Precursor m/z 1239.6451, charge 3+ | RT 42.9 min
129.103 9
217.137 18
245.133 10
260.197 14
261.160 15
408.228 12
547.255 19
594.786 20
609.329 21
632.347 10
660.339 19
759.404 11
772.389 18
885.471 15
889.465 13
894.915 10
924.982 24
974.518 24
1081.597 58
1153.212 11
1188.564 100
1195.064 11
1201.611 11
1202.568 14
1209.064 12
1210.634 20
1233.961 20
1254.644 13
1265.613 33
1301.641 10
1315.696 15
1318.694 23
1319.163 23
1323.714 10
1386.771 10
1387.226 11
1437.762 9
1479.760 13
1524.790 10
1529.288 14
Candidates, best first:
  IMSTNIVADEKLPVHEAVMNSNLEPVLYSFDIK [fairly confident]
Intensity explained: 55%; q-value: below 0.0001; Stretches of unproven order: I1-M2, S3-N5, A8-L12, P13-E16, M19-N20, P25-V26, S29-D31, I32-K33
Ion assignments: 129.103 y1-H2O, 217.137 a2, 245.133 b2, 260.197 y2, 547.255 b5, 609.329 y5, 632.347 a6, 660.339 b6, 759.404 b7, 772.389 y6, 885.471 y7, 889.465 b16++, 924.982 b17++, 974.518 b18++, 1081.597 y9, 1201.611 y21++, 1210.634 y10, 1233.961 precursor-NH3+++, 1315.696 b12, 1323.714 y11, 1437.762 y12, 1479.760 y26++, 1524.790 y13, 1529.288 y27++

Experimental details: The study's record names Cellulophaga lytica and Pseudosulfitobacter pseudonitzschiae. Sample conditions: material: cells from agar colonies; medium: RMAR agar (1.2% agar). Enzyme: trypsin. Fragment spectra were generated by HCD and measured on Orbitrap Exploris 480.